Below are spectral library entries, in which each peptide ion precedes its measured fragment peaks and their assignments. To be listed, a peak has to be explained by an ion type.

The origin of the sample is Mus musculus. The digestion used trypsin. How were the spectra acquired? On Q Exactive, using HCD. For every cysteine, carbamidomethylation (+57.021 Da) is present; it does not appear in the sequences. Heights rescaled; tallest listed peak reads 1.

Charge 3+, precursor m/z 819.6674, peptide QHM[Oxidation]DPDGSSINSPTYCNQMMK
m/z: 1373.560, abundance: 0.259, label: y11
m/z: 1356.542, abundance: 0.162, label: y11-NH3
m/z: 1259.520, abundance: 0.276, label: y10
m/z: 1172.488, abundance: 1.000, label: y9
m/z: 1075.439, abundance: 0.475, label: y8
m/z: 1066.426, abundance: 0.074, label: b10-H2O
m/z: 974.392, abundance: 0.668, label: y7
m/z: 971.352, abundance: 0.248, label: b9
m/z: 953.347, abundance: 0.327, label: b9-H2O
m/z: 884.329, abundance: 0.096, label: b8
m/z: 811.329, abundance: 0.503, label: y6
m/z: 764.299, abundance: 0.091, label: internal-PTYCNQ
m/z: 723.248, abundance: 0.221, label: b6-NH3
m/z: 722.255, abundance: 0.182, label: b6-H2O
m/z: 651.296, abundance: 0.251, label: y5
m/z: 586.749, abundance: 0.248, label: y9++
m/z: 534.180, abundance: 0.074, label: internal-CNQM
m/z: 528.189, abundance: 0.097, label: b4
m/z: 511.159, abundance: 0.449, label: b4-NH3
m/z: 510.174, abundance: 0.329, label: b4-H2O
m/z: 477.176, abundance: 0.177, label: b9-H2O++
m/z: 409.195, abundance: 0.220, label: y3
m/z: 403.141, abundance: 0.219, label: internal-CNQ
m/z: 399.149, abundance: 0.095, label: b7++
m/z: 396.134, abundance: 0.100, label: b3-NH3
m/z: 278.153, abundance: 0.249, label: y2
m/z: 270.110, abundance: 0.084, label: internal-PDG
m/z: 249.099, abundance: 0.249, label: b2-NH3
m/z: 248.115, abundance: 0.098, label: b2-H2O
m/z: 228.134, abundance: 0.100, label: internal-IN
m/z: 213.087, abundance: 0.095, label: internal-DP
m/z: 202.083, abundance: 0.197, label: internal-NS
m/z: 199.108, abundance: 0.161, label: internal-PT
m/z: 185.093, abundance: 0.088, label: internal-SP
m/z: 181.097, abundance: 0.102, label: internal-PT-H2O
m/z: 173.056, abundance: 0.262, label: internal-DG
m/z: 171.113, abundance: 0.175, label: internal-PT-CO
m/z: 147.113, abundance: 0.309, label: y1
m/z: 136.076, abundance: 0.196, label: imm Y
m/z: 130.087, abundance: 0.231, label: y1-NH3
m/z: 129.102, abundance: 0.310, label: y1-H2O
Est. probability: 0.99